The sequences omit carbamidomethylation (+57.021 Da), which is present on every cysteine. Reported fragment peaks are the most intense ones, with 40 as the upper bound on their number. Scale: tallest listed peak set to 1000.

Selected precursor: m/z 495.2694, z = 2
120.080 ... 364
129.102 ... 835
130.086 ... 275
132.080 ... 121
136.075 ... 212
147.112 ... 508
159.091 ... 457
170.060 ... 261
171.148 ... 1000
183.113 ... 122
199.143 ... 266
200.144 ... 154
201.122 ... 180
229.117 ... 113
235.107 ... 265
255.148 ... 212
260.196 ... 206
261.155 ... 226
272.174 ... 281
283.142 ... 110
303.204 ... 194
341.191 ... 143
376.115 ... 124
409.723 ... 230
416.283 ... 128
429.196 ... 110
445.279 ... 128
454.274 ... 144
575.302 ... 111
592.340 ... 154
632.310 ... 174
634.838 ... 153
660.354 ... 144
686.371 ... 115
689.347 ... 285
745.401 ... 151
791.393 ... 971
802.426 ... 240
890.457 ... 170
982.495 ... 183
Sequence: VVMDEIGVK (0.99)
Mods: none; Species: Caenorhabditis elegans; Measured neutral mass: 988.524 Da; Order taken from the database: D4-E5, G7-V8
Annotated peaks: 129.102 [y1-H2O] | 130.086 [y1-NH3] | 147.112 [y1] | 171.148 [a2] | 199.143 [b2] | 303.204 [y3] | 376.115 [internal-MDE] | 416.283 [y4] | 660.354 [y6] | 791.393 [y7] | 890.457 [y8]

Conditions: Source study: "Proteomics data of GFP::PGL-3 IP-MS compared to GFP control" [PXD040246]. The sample was taken from Caenorhabditis elegans. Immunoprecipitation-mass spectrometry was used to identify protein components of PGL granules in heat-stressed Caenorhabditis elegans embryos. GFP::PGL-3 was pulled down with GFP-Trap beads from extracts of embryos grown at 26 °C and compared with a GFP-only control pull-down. Sample conditions: material: embryos; treatment: heat stress (26 °C); extract: GFP-Trap immunoprecipitation. Cleavage enzyme: trypsin. The spectra come from Orbitrap Exploris 480, and fragmentation was by HCD.